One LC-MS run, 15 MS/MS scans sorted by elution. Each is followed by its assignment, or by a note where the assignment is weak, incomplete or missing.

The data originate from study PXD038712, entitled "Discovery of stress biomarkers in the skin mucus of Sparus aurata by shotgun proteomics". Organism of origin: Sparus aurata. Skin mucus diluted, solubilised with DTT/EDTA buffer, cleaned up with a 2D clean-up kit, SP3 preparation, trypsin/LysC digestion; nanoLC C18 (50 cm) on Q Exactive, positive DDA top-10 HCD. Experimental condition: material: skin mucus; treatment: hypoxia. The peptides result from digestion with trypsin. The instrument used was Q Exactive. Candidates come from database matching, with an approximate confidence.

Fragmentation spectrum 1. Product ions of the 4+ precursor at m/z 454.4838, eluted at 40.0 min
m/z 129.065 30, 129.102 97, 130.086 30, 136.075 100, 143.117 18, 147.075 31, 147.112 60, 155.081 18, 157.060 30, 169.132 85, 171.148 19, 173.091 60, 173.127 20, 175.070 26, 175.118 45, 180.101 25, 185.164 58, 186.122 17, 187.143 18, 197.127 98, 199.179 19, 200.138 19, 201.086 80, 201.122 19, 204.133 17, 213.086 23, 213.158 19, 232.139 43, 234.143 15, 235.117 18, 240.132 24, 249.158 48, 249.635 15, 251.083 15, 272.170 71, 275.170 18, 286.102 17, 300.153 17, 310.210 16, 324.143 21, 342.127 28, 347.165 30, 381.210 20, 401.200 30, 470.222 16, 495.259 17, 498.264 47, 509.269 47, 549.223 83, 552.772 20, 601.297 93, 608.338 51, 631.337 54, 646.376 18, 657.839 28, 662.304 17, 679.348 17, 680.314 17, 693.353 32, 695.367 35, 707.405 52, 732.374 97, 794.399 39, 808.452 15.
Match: SSEPVLPDEKPHPEPR at M+1
Estimated confidence: 0.99
Other possibilities: none
Elemental formula: C79H124N22O27; Bonds covered: 9 of 15; Neutral mass: 1813.906 Da (M+1 peak)
Fragment assignments:
a2 147.08
b2-H2O 157.06
b2 175.07
y1 175.12
y4++ 249.64
y2 272.17
b3-H2O 286.10
int(PVL) 310.21
int(PDE) 342.13
y10+++ 401.20
int(PDEK) 470.22
y8++ 495.26
y4 498.26
y9++ 552.77
y10++ 601.30
y11++ 657.84
y6 732.37

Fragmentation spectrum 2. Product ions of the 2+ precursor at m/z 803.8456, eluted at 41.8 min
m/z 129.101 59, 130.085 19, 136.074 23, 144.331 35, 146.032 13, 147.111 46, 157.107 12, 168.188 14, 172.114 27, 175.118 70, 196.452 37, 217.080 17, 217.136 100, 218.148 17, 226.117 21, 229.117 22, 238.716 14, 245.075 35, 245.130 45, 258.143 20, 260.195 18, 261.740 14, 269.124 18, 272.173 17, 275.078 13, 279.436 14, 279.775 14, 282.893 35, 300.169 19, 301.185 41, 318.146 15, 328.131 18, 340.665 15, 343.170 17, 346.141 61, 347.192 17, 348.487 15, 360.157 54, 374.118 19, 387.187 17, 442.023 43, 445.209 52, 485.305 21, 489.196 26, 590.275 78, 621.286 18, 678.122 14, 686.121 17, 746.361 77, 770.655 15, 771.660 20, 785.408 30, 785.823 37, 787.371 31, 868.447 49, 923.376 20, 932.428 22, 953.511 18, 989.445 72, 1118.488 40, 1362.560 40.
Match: MLDEEGGEGVGGEEAK
Estimated confidence: 0.99
Other possibilities: none
Elemental formula: C64H103N17O29S; Bonds covered: 10 of 15; Neutral mass: 1605.677 Da; Peptide ends: one end was not made by the enzyme
Fragment assignments:
y1-H2O 129.10
y1-NH3 130.09
y1 147.11
a2 217.14
y2 218.15
b2 245.13
y3 347.19
b3 360.16
int(DEE) 374.12
b4 489.20
y6 590.28
y8 746.36
y10 932.43
y11 989.45
y12 1118.49
y14 1362.56

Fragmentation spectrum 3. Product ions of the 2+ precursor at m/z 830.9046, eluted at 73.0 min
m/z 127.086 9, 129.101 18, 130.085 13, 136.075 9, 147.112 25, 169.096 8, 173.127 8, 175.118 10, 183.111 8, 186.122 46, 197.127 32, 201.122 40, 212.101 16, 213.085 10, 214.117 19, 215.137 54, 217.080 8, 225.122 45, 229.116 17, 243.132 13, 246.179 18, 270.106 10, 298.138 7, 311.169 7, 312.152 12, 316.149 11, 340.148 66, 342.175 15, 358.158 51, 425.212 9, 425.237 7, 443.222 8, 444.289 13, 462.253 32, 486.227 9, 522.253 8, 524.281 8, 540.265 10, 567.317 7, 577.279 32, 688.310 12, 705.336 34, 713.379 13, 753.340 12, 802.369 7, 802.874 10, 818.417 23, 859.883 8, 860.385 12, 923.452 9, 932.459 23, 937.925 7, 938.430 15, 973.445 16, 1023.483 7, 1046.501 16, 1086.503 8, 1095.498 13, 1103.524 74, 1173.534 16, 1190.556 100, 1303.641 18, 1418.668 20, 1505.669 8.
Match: ELDLSNNDLQDSAVK
Estimated confidence: 0.75
Other possibilities: ELDLSNNELQDSGVK (confidence 0.15)
Neutral mass: 1659.795 Da
Fragment assignments for the leading candidate:
y1-H2O 129.10
y1-NH3 130.09
y1 147.11
int(LS-CO) 173.13
int(LS-H2O) 183.11
int(LS) 201.12
a2 215.14
b2-H2O 225.12
int(LD) 229.12
b2 243.13
y2 246.18
int(DLS-H2O) 298.14
int(DLS) 316.15
b3-H2O 340.15
b3 358.16
b5-H2O 540.27
y10-NH3 1086.50
y10 1103.52
y11-NH3 1173.53
y11 1190.56
y12 1303.64
y13 1418.67

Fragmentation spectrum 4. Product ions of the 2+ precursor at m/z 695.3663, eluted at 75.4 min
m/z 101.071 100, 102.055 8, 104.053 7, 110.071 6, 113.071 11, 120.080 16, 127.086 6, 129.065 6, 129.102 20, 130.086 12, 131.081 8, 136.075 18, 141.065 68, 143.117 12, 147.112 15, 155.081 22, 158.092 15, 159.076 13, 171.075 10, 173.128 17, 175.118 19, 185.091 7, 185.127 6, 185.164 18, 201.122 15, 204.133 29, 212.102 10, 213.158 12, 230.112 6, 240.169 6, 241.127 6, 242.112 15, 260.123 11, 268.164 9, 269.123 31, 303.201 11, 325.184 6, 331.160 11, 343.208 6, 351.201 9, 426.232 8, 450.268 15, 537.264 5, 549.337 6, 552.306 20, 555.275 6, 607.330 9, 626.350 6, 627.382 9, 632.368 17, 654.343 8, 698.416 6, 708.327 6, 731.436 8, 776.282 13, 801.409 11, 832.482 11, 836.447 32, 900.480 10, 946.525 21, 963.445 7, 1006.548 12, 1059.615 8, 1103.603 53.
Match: GTQPGIGTEVFVGK
Estimated confidence: 0.90
Other possibilities: none
Elemental formula: C62H100N16O20; Bonds covered: 9 of 13; Neutral mass: 1388.718 Da
Fragment assignments:
Imm-Q 101.07
Imm-E 102.06
Imm-F 120.08
y1-H2O 129.10
y1-NH3 130.09
a2 131.08
b2-H2O 141.07
y1 147.11
b2 159.08
y2 204.13
int(PGI) 268.16
b3-H2O 269.12
y3 303.20
int(PGIG) 325.18
int(PGIGT) 426.23
y4 450.27
b6-NH3 537.26
y5 549.34
y11++ 552.31
int(PGIGTE) 555.28
y12-H2O++ 607.33
y8 836.45
y10 1006.55
y11 1103.60

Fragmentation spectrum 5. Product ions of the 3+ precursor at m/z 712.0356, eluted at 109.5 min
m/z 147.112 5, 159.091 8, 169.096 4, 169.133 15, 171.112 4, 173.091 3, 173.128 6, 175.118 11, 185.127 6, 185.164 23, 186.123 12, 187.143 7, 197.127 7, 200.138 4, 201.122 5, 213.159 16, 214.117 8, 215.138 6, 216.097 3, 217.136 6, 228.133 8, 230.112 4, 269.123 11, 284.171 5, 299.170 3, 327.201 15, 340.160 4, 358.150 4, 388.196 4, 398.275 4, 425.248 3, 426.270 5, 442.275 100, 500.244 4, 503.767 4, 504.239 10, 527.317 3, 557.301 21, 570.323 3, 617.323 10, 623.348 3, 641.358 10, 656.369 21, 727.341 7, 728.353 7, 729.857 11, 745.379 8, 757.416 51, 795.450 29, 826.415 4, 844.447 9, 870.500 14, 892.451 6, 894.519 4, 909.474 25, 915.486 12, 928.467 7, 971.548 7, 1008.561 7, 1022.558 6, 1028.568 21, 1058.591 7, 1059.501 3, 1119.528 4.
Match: LVNVTNASEM[+15.9949]STLTVDPAVR at M+1
Estimated confidence: 0.99
Other possibilities: none
Elemental formula: C89H153N25O33S; Bonds covered: 13 of 19; Neutral mass: 2133.085 Da (M+1 peak)
Fragment assignments:
int(PA) 169.10
int(AV) 171.11
int(VT-CO) 173.13
y1 175.12
a2 185.16
int(VN-CO) 186.12
int(TL-CO) 187.14
int(TL-H2O) 197.13
int(VT) 201.12
b2 213.16
int(VN) 214.12
int(TL) 215.14
int(TN) 216.10
b3 327.20
a4 398.28
y4-NH3 425.25
b4 426.27
y4 442.28
b5 527.32
y5 557.30
b6-H2O 623.35
b6 641.36
y6 656.37
y7 757.42
y8 870.50
b9 928.47
y9 971.55

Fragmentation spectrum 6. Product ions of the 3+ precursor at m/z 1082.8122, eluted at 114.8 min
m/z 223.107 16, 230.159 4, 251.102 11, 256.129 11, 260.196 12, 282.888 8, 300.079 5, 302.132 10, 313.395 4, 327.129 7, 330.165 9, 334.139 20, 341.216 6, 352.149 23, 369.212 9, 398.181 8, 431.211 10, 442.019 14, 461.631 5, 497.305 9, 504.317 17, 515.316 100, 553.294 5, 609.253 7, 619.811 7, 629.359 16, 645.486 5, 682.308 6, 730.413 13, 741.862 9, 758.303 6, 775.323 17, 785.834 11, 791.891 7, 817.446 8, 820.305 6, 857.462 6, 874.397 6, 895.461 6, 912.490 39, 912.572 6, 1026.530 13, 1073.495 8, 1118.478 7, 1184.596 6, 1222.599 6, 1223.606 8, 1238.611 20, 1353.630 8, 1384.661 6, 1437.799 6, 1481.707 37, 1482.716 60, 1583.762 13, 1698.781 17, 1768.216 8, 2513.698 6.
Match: TAEEMNVVGAASTSGENEDDPDNPWNPGTLK at M+1
Estimated confidence: 0.85
Other possibilities: none of these (confidence 0.15)
Elemental formula: C134H205N37O55S; Bonds covered: 11 of 30; Neutral mass: 3245.415 Da (M+1 peak)
Fragment assignments:
int(PGT) 256.13
y2 260.20
b3 302.13
int(PDN) 327.13
int(PGTL) 369.21
int(NPW) 398.18
y5-H2O 497.31
y5 515.32
y11++ 619.81
y6 629.36
b7-NH3 758.30
b7 775.32
b8 874.40
y8-NH3 895.46
y8 912.49
y9 1026.53
b11 1073.50
y11 1238.61
y12 1353.63

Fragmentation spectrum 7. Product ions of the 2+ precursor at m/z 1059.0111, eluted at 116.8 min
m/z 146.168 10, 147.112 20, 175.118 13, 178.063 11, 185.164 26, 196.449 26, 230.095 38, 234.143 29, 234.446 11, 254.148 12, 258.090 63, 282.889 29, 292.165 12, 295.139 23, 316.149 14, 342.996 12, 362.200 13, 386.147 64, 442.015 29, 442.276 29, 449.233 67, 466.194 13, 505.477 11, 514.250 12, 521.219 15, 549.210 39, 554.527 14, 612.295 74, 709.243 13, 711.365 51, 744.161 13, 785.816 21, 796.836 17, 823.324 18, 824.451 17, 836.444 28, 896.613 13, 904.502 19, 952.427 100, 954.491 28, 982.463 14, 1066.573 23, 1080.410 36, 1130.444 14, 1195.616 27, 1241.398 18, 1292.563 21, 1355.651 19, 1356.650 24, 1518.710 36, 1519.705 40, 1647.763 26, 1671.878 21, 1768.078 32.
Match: LVPC[+57.0215]QYC[+57.0215]ELEIVYSQSK at M+1
Estimated confidence: 0.99
Other possibilities: none
Elemental formula: C93H146N22O30S2; Bonds covered: 12 of 16; Neutral mass: 2116.008 Da (M+1 peak)
Fragment assignments:
y1 147.11
a2 185.16
y2 234.14
y3 362.20
int(PC[+57.0215]Q) 386.15
y4 449.23
int(YSQS) 466.19
int(PC[+57.0215]QY) 549.21
y5 612.30
int(PC[+57.0215]QYC[+57.0215]) 709.24
y6 711.37
y7 824.45
y15++ 952.43
y9 1066.57
y10 1195.62
b10 1292.56
y11 1355.65
y11 isotope 1356.65
y12 1518.71
y12 isotope 1519.71

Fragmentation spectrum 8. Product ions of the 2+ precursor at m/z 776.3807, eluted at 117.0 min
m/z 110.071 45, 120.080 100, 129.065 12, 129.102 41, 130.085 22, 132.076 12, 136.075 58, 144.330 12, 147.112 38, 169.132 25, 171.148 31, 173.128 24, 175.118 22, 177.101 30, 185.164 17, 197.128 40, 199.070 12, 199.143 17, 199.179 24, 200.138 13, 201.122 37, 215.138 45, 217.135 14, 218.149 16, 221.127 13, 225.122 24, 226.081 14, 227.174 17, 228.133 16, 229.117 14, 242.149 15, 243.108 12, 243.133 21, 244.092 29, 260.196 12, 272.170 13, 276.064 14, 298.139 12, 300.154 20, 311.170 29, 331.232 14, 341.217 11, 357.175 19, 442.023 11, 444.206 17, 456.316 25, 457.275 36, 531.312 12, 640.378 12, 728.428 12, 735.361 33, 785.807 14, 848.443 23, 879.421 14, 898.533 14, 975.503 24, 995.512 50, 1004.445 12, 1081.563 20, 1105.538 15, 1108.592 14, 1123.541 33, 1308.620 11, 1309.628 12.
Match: ELGFETDDIAEIAK at M+1
Estimated confidence: 0.99
Other possibilities: none
Elemental formula: C68H107N15O26; Bonds covered: 7 of 13; Neutral mass: 1550.747 Da (M+1 peak)
Fragment assignments:
Imm-F 120.08
y1-H2O 129.10
y1-NH3 130.09
y1 147.11
y2-H2O 200.14
y2-NH3 201.12
a2 215.14
y2 218.15
b2-H2O 225.12
b2 243.13
b3 300.15
y3 331.23
y5 531.31
y9 975.50
y12 1308.62
y12 isotope 1309.63

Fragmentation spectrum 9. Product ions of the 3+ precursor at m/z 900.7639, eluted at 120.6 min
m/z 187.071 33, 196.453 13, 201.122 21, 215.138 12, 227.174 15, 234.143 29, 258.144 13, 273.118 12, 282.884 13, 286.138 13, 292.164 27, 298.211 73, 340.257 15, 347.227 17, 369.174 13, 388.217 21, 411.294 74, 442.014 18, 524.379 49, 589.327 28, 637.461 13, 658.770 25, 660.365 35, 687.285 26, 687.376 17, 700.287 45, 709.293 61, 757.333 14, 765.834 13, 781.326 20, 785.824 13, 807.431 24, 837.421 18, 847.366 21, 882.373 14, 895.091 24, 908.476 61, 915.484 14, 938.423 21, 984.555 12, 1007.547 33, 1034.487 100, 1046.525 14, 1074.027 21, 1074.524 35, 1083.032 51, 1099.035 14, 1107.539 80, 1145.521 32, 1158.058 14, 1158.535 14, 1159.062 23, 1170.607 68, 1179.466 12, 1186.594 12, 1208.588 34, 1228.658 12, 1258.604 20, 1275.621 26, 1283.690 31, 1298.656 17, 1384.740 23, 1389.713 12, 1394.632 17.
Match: C[+57.0215]TYKPTMEGQ[-17.0265]HTIYVTFAGGQISK
Estimated confidence: 0.70
Other possibilities: none of these (confidence 0.30)
Neutral mass: 2699.270 Da
Fragment assignments:
y2 234.14
y5-NH3++ 258.14
y3 347.23
y6 589.33
b11++ 658.77
y7 660.37
b12-H2O++ 700.29
b12++ 709.29
b13++ 765.83
y8 807.43
b14++ 847.37
b7 882.37
p-NH3+++ 895.09
y9 908.48
b16-H2O++ 938.42
y10 1007.55
y20++ 1074.52
y11 1170.61
b10 1179.47
y12 1283.69
y13 1384.74

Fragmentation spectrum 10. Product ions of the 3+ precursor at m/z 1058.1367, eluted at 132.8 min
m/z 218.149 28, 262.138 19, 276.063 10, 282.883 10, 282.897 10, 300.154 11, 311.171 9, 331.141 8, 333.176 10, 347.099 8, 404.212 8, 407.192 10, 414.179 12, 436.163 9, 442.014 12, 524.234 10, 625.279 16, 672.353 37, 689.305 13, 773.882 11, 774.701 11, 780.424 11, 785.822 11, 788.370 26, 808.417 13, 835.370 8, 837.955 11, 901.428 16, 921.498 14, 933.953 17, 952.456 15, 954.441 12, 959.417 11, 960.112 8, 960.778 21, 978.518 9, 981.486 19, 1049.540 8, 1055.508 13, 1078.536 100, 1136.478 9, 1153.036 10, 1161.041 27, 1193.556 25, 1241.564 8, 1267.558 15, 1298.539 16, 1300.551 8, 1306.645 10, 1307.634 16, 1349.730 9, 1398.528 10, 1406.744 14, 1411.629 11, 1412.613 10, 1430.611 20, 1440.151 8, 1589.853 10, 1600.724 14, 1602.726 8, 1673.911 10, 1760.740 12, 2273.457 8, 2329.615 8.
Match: KFTC[+57.0215]TTNVC[+57.0215]DAIC[+57.0215]GIYGDGHYITFDDK at M+1
Estimated confidence: 0.90
Other possibilities: none
Elemental formula: C137H203N35O46S3; Bonds covered: 10 of 26; Neutral mass: 3171.388 Da (M+1 peak)
Fragment assignments:
y2 262.14
int(DAI) 300.15
int(IC[+57.0215]G) 331.14
int(C[+57.0215]DA) 347.10
y4 524.23
y5 625.28
b7-H2O 835.37
y7 901.43
b8 952.46
y11 1267.56
b11 1298.54
b12 1411.63
y12-H2O 1412.61
y12 1430.61
y14 1600.72
y15 1760.74

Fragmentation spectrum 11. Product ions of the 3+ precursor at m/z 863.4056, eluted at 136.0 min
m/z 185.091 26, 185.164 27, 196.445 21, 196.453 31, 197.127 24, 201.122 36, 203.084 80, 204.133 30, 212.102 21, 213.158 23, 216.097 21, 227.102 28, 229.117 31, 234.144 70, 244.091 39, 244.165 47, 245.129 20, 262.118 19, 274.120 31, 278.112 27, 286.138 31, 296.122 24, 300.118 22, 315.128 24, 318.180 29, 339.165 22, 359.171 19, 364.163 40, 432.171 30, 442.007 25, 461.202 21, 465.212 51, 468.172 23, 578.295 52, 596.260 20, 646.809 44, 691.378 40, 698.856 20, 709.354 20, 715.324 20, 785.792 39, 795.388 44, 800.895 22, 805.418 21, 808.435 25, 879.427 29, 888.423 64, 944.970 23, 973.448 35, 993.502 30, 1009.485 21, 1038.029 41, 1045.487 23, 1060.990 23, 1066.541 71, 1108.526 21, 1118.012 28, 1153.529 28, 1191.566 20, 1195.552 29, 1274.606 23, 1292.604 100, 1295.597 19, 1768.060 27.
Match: STNEAVFAVDFNPSDSTNIITC[+57.0215]GK at M+1
Estimated confidence: 0.90
Other possibilities: none
Elemental formula: C110H171N29O41S; Bonds covered: 11 of 23; Neutral mass: 2587.195 Da (M+1 peak)
Fragment assignments:
y2 204.13
int(AVD) 286.14
int(PSD) 300.12
int(NEA) 315.13
int(AVF) 318.18
int(FNP) 359.17
y3 364.16
b4 432.17
y4 465.21
y5 578.30
y12++ 646.81
y6 691.38
y7 805.42
y9 993.50
y10 1108.53
y11 1195.55
y12-H2O 1274.61
y12 1292.60
b12 1295.60

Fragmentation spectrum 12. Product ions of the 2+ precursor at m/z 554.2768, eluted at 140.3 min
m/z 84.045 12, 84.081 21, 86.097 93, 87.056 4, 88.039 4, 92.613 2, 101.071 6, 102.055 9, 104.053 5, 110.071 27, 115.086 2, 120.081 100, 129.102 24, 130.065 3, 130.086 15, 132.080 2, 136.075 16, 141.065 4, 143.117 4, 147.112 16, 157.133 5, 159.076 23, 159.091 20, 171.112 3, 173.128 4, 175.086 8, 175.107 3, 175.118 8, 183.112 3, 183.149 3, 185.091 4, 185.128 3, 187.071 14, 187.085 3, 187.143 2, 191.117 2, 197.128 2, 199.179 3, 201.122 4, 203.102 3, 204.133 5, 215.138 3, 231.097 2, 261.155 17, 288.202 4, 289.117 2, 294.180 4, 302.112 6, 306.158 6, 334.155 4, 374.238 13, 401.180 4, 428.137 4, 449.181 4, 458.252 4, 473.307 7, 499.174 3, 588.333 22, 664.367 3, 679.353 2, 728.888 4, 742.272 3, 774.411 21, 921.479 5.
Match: DAFWDVLGGK
Estimated confidence: 0.99
Other possibilities: none
Elemental formula: C52H74N12O15; Bonds covered: 8 of 9; Neutral mass: 1106.539 Da; Peptide ends: one end was not made by the enzyme
Fragment assignments:
Imm-K-NH3 84.08
Imm-L/I 86.10
a1 88.04
Imm-F 120.08
y1-H2O 129.10
y1-NH3 130.09
int(LG-CO) 143.12
y1 147.11
a2 159.08
Imm-W 159.09
int(LG) 171.11
b2 187.07
y2 204.13
y3 261.16
int(WD) 302.11
int(FW-CO) 306.16
int(FW) 334.16
y4 374.24
int(WDV) 401.18
int(FWD) 449.18
y5 473.31
y6 588.33
y7 774.41
y8 921.48

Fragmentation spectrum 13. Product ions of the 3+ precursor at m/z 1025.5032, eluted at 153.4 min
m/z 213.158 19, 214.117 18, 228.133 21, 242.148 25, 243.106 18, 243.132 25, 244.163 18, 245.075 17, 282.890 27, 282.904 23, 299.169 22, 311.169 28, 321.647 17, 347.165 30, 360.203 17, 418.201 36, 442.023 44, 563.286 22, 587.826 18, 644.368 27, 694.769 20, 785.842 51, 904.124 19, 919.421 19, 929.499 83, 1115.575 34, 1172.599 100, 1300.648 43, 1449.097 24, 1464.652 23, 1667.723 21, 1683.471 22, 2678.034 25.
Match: SANM[+15.9949]LAQETAQLEEQLQGWGEVILAGDR at M+1
Estimated confidence: 0.85
Other possibilities: none of these (confidence 0.15)
Elemental formula: C130H209N37O47S; Bonds covered: 7 of 27; Neutral mass: 3073.488 Da (M+1 peak)
Fragment assignments:
int(LAG) 242.15
int(LQG) 299.17
y3 347.17
y4 418.20
y6 644.37
y9 929.50
y10 1115.58
y11 1172.60
y12 1300.65

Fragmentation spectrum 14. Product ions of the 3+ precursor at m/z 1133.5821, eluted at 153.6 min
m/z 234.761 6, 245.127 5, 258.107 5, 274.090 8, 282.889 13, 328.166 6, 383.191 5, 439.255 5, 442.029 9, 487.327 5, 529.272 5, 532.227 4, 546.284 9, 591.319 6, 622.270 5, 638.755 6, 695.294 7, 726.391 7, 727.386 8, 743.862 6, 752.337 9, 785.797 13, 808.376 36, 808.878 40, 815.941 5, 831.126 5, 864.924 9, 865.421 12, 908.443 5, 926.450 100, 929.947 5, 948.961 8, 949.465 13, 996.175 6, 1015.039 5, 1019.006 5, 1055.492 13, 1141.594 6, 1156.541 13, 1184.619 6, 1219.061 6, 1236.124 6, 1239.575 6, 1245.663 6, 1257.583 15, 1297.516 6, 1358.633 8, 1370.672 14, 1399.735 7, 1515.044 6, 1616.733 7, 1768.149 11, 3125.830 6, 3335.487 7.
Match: LLLFLSQDHC[+57.0215]MQELVSLITTEPPADLEER at M+1
Estimated confidence: 0.90
Other possibilities: none
Elemental formula: C149H241N37O49S2; Bonds covered: 11 of 28; Neutral mass: 3397.724 Da (M+1 peak)
Fragment assignments:
int(QE) 258.11
b4 487.33
y4 546.28
b12++ 743.86
b13++ 808.38
b13++ isotope 808.88
b14++ 864.92
b14++ isotope 865.42
y8-H2O 908.44
y8 926.45
b16-H2O++ 948.96
b16-NH3++ 949.47
y9 1055.49
y10 1156.54
y11-H2O 1239.58
y11 1257.58
b11 1358.63
y12 1370.67

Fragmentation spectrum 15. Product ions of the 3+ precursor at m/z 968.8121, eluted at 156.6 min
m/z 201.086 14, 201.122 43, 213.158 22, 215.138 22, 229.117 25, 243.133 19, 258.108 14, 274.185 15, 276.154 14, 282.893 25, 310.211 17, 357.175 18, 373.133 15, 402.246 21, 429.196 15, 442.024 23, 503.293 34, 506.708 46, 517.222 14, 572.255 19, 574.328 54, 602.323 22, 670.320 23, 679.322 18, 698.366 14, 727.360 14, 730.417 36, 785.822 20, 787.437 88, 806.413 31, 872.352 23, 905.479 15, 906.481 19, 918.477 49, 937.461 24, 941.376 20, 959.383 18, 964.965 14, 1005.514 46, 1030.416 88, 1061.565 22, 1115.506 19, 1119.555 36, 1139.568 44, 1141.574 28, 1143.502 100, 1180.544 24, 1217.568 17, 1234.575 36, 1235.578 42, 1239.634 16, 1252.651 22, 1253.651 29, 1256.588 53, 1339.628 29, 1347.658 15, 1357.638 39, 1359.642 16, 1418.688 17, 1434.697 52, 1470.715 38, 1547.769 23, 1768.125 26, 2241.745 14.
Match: C[+39.9949]SRDELGASAILTISLDNSMGGVATQVR
Estimated confidence: 0.65
Other possibilities: none of these (confidence 0.35)
Neutral mass: 2903.414 Da
Fragment assignments:
int(IS) 201.12
int(LT) 215.14
int(LD) 229.12
int(EL) 243.13
y2 274.19
y3 402.25
y4 503.29
b10-H2O++ 506.71
b11++ 572.26
y5 574.33
b13-H2O++ 670.32
b13++ 679.32
y7 730.42
y8 787.44
b8 872.35
y9 918.48
b9-H2O 941.38
b9 959.38
y10 1005.51
b10 1030.42
a11 1115.51
y11 1119.56
b11 1143.50
y12 1234.58
y12 isotope 1235.58
b12 1256.59
b13-H2O 1339.63
y13 1347.66
b13 1357.64
y14 1434.70
b14 1470.72
y15 1547.77